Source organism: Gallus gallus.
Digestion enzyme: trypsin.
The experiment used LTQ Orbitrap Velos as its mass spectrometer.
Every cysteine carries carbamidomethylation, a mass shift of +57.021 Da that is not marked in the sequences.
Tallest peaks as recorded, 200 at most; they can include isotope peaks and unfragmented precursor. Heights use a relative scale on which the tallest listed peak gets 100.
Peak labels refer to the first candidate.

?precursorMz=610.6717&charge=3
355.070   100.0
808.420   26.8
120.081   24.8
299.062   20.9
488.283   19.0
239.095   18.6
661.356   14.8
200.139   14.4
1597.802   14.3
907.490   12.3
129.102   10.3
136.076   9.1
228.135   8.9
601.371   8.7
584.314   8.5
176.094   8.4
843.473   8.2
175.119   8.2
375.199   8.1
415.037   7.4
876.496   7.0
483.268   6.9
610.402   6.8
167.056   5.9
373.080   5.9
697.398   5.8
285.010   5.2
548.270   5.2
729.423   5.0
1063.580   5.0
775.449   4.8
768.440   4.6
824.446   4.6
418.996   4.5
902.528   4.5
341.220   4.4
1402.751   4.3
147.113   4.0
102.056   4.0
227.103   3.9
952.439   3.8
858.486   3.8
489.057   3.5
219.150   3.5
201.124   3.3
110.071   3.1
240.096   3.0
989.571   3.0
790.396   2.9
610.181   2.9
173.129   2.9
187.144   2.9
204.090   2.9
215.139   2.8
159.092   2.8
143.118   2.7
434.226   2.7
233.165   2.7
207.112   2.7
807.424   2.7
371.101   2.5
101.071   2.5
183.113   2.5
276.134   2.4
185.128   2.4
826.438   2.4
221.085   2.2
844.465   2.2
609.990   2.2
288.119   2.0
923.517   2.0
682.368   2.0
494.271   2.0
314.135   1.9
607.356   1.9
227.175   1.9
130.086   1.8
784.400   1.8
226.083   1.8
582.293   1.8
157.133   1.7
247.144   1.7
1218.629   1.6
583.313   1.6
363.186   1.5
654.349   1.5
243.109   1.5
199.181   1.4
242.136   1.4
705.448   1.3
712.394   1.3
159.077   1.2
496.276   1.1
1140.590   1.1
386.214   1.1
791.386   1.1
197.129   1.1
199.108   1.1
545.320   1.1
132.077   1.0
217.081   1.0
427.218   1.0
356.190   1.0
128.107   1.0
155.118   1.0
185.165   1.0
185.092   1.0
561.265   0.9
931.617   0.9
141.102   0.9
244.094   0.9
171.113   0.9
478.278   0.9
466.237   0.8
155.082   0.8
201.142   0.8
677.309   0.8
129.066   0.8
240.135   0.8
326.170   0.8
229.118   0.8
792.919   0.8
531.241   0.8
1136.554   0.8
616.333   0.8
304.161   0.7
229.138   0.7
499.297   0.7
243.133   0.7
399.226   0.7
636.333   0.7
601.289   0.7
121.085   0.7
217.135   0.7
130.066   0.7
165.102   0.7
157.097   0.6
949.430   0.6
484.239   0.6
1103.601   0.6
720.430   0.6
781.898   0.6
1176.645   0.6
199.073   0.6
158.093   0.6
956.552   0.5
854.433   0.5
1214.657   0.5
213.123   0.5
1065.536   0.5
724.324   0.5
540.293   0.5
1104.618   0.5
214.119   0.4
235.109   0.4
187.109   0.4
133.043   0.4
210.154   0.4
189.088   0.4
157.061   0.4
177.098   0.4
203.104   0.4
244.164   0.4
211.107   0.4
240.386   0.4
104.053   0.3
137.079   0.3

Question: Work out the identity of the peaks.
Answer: y1 at 147.113, y3 at 363.186, y4 at 434.226, y5 at 548.270, y6 at 661.356, y7 at 808.420, y8 at 907.490, y10 at 1063.580, y11 at 1176.645, y13 at 1402.751, y16^2 at 858.486, b2 at 228.135, b3 at 341.220, b6 at 654.349, b8 at 824.446, b9 at 923.517, y1-H2O at 129.102, y1-NH3 at 130.086, y2-NH3^2 at 130.066, y5-NH3 at 531.241, y7-NH3 at 791.386, b2-NH3 at 211.107, b6-H2O at 636.333, b8-NH3 at 807.424, a2 at 200.139, internal ASE at 288.119, internal SPE at 314.135, internal ELGV at 399.226, internal ISPE at 427.218, internal PELGV at 496.276, E immonium at 102.056, F immonium at 120.081, F immonium 13C at 121.085, a2 13C at 201.142, b2 13C at 229.138

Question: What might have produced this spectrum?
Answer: NLISPELGVVFLNASEK (high)

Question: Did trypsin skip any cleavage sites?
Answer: No missed cleavages.

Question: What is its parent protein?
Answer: Microtubule associated protein 1S (MAP1S, A0A8V1AF10), residues 332 to 348.